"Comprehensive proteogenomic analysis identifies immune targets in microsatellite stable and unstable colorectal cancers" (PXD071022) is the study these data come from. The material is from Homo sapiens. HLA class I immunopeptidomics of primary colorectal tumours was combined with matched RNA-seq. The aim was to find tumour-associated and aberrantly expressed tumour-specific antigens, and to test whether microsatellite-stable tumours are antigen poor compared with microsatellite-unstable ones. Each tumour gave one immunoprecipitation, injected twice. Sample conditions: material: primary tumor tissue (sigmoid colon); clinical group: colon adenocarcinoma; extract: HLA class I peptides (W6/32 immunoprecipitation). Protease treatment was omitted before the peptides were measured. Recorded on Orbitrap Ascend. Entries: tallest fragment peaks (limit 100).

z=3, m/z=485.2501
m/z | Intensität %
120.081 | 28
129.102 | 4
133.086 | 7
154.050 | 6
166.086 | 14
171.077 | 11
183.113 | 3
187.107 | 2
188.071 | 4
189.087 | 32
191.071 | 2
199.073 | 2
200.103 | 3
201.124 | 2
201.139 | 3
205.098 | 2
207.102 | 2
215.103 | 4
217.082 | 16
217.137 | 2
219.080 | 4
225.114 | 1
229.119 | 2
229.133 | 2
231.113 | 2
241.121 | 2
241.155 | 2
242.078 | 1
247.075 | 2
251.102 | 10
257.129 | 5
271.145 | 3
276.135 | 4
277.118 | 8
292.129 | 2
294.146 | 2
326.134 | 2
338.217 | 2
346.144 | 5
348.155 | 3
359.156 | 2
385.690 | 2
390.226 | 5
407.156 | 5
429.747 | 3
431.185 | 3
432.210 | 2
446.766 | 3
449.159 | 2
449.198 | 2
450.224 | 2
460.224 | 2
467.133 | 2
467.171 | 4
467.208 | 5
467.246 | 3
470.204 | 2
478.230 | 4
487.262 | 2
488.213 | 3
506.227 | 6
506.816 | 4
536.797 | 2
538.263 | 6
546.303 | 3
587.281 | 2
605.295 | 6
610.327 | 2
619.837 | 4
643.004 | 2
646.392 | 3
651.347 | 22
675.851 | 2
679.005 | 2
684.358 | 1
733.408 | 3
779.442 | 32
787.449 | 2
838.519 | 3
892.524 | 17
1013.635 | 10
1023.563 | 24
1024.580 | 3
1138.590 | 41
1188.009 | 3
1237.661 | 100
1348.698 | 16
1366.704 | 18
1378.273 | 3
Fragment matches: 166.086 is y1 +F, 538.263 is y4 +RSE, 651.347 is y5 +I, 779.442 is y6 +K, 390.226 is y6^2, 892.524 is y7 +L, 446.766 is y7^2, 1023.563 is y8 +M, 1138.590 is y9 +D, 1237.661 is y10 +V, 1366.704 is y11 +E, 217.082 is b2 +SE, 536.797 is b9^2, 277.118 is y2-H2O, 610.327 is y10-H2O^2, 1348.698 is y11-H2O, 199.073 is b2-H2O, 189.087 is a2, 187.107 is int VD-CO, 201.124 is int EV-CO, 215.103 is int VD, 219.080 is int DM-CO, 229.119 is int EV, 247.075 is int DM, 346.144 is int VDM, 120.081 is imm. F
Potential peptides: {"SEVDMLKIRSEF": 0.99}
Modifications: none
Elemental formula: C63H104N16O21S
Error: +0.1 ppm
Intensity explained: 67%
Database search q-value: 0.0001